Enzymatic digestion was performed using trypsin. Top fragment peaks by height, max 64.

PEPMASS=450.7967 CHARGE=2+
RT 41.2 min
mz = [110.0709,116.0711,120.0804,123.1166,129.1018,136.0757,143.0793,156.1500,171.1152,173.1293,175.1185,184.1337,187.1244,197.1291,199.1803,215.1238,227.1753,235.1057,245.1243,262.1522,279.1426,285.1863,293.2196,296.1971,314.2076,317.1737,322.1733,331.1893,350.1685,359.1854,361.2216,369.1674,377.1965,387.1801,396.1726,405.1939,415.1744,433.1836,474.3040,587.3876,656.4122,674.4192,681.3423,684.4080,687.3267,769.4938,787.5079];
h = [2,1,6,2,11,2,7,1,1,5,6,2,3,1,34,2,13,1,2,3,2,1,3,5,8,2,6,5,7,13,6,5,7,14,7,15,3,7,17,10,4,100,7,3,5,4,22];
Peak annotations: 175.1185 = y1 | 262.1522 = y2 | 361.2216 = y3 | 474.3040 = y4 | 587.3876 = y5 | 674.4192 = y6 | 787.5079 = y7 | 227.1753 = b2 | 314.2076 = b3 | 245.1243 = y2-NH3 | 656.4122 = y6-H2O | 769.4938 = y7-H2O | 296.1971 = b3-H2O | 199.1803 = a2
Top candidate: ILSILVSR
Confidence: 99%
Other possibilities: nothing close
Calculated monoisotopic mass: 899.5804 Da | Share of listed intensity explained: 60% | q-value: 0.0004 | Measured neutral mass: 899.579 Da | Order taken from the database: none